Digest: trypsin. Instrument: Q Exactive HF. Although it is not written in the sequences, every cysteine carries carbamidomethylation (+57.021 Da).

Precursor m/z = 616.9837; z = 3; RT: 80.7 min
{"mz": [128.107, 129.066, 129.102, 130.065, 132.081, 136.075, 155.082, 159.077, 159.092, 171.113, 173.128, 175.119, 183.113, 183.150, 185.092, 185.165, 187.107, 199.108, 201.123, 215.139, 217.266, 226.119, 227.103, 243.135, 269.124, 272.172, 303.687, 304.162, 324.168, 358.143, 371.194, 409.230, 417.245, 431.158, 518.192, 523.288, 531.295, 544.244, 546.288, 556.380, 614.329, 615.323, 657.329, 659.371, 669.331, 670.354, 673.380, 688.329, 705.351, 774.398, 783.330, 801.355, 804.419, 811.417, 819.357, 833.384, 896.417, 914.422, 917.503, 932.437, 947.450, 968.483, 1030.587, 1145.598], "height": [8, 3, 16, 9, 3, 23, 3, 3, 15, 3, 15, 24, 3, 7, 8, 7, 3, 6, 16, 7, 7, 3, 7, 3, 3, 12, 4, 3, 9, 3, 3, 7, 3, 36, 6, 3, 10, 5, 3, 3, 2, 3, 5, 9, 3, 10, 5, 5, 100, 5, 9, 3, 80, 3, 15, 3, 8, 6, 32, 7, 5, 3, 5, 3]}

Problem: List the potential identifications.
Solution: VTTSPSMDILVSSNLER (confidence 99%)

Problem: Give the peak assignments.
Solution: 175.119 -> y1+, 304.162 -> y2+, 417.245 -> y3+, 705.351 -> y6+, 804.419 -> y7+, 917.503 -> y8+, 1030.587 -> y9+, 201.123 -> b2+, 819.357 -> b8+, 932.437 -> b9+, 688.329 -> y6-NH3+, 183.113 -> b2-H2O+, 371.194 -> b4-H2O+, 914.422 -> b9-H2O+, 173.128 -> a2+, 185.092 -> int(SP), 187.107 -> int(VS), 215.139 -> int(LE-CO), 243.135 -> int(LE), 431.158 -> int(PSMD), 544.244 -> int(PSMDI), 657.329 -> int(PSMDIL)